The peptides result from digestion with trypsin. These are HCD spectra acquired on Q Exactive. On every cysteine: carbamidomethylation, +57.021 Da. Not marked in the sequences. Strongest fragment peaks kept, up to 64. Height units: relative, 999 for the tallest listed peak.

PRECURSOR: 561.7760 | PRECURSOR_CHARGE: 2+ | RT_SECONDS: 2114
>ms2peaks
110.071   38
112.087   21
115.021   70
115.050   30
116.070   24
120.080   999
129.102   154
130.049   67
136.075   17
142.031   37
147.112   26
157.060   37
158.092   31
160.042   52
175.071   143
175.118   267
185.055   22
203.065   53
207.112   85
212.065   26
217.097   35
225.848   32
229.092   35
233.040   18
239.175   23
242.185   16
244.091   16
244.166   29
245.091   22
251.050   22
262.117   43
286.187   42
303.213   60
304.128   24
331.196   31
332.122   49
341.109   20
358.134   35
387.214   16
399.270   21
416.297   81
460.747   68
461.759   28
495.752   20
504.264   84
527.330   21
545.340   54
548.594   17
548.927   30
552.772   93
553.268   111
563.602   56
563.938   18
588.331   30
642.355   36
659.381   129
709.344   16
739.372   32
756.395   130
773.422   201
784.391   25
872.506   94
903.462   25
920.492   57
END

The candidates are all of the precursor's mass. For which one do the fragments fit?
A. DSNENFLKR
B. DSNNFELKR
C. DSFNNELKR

C fits best. Ion types: b and y; matched: 7 for A, 8 for B and 11 for C.

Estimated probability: 0.99
Identified fragments:
120.080 → immonium F
175.118 → y1
773.422 → y6
175.071 → a2
756.395 → y6-NH3
659.381 → y5
553.268 → parent-NH3^2+
552.772 → parent-H2O^2+
504.264 → y8^2+
416.297 → y3
460.747 → y7^2+
303.213 → y2
920.492 → y7
545.340 → y4
203.065 → b2
332.122 → b3-H2O
262.117 → int. FN
286.187 → y2-NH3
642.355 → y5-NH3
229.092 → int. NN
358.134 → int. NNE
158.092 → y1-NH3
903.462 → y7-NH3
185.055 → b2-H2O
399.270 → y3-NH3
112.087 → immonium R-NH3
527.330 → y4-H2O
495.752 → y8-NH3^2+
387.214 → y6^2+
244.091 → int. NE
242.185 → int. LK